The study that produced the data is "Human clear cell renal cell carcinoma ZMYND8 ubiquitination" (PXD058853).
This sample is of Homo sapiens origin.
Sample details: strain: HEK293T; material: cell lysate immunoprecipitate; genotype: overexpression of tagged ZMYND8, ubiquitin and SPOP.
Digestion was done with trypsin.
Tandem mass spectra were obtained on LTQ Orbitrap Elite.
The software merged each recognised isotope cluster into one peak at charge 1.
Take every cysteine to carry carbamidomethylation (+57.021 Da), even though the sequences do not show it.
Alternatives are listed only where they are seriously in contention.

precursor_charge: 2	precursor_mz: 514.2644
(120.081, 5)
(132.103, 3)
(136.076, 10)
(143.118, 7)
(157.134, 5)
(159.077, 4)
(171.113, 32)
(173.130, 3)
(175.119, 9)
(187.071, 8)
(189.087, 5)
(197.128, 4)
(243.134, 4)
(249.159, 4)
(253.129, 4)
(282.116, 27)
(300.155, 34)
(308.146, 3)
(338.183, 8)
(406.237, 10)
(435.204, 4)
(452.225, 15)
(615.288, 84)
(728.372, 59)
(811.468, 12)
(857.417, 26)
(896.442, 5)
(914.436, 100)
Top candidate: LGELYNYR [confident]
Molecular formula: C47H70N12O14 | Theoretical neutral mass: 1026.5134 Da | Precursor error: +0.8 ppm | Intensity explained: 81% | Bonds covered: 7 of 7 | From protein: Regulator of nonsense transcripts 2 (UPF2, Q9HAU5) | Position in protein: 875-882 | Organism: Homo sapiens | Specificity: one end was not made by the enzyme
Peak identities: 914.436 (y7); 615.288 (y4); 728.372 (y5); 300.155 (b3); 171.113 (b2); 857.417 (y6); 452.225 (y3); 136.076 (Imm-Y); 175.119 (y1); 338.183 (y2); 187.071 (internal-GE); 143.118 (a2); 159.077 (internal-GE-CO); 243.134 (internal-EL); 308.146 (y4^2)